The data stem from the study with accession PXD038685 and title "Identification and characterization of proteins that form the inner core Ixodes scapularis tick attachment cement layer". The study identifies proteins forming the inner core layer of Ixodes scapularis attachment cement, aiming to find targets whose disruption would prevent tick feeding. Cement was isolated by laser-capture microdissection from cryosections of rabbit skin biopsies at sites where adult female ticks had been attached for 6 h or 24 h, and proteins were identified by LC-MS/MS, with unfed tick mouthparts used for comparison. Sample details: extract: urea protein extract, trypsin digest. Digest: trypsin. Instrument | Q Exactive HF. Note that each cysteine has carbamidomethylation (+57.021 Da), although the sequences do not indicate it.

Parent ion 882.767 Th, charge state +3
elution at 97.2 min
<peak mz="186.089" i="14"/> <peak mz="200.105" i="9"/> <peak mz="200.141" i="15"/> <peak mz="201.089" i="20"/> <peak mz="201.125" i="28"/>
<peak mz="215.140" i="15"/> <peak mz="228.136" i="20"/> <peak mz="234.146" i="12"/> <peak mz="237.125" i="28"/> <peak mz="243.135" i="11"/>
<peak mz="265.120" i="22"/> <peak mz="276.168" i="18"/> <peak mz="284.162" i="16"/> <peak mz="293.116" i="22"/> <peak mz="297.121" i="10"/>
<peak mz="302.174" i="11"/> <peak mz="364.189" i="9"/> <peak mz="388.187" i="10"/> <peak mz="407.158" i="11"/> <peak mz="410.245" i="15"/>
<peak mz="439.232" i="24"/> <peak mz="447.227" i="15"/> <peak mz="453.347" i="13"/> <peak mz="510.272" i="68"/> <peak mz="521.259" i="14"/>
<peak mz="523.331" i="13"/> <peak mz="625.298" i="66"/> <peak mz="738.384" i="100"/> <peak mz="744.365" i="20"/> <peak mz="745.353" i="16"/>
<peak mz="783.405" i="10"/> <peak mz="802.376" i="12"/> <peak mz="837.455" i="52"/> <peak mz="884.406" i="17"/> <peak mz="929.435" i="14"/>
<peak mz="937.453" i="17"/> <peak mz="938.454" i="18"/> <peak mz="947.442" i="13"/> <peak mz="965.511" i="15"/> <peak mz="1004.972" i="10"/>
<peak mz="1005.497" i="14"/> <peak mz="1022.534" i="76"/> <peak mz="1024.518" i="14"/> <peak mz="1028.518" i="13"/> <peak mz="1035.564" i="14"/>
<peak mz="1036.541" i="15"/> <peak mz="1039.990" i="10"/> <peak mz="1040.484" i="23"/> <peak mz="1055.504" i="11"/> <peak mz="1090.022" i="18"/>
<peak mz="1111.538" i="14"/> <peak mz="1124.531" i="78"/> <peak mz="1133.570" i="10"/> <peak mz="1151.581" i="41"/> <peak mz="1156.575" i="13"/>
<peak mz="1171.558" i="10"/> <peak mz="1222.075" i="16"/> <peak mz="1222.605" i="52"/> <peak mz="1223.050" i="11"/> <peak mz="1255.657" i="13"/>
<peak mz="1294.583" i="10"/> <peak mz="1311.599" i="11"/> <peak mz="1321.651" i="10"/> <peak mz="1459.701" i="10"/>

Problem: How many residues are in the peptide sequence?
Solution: Length: 24 residues.

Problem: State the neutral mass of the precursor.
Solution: 2645.279 Da, calculated as (m/z − 1.00728) × 3.

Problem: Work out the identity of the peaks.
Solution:
mz,ion
186.09,internal NA
200.14,internal NL-CO
201.09,internal AE
215.14,a2
228.14,internal NL
237.13,internal YT-CO
243.14,b2
265.12,internal YT
276.17,y2
293.12,internal YE
388.19,b3-H2O
407.16,internal YEN
439.23,y3
510.27,y4
625.30,y5
738.38,y6
744.37,b6-H2O
745.35,b6-NH3
802.38,b7-NH3
837.46,y7
965.51,y8
1005.50,y9-NH3
1022.53,y9
1133.57,y10-H2O
1151.58,y10
1222.61,y11
1294.58,b12-NH3
1311.60,b12

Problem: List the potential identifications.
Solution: ELYENLGYSNAGLAEGQVLDAYTR [confident]
Likely co-fragmented peptide: TVTYVADETGFHADVVTSEVGTESK (3+, m/z 881.42): b2 201.13, y2 234.15, b3 302.17, y5 521.26, y9 937.45, y13 1321.65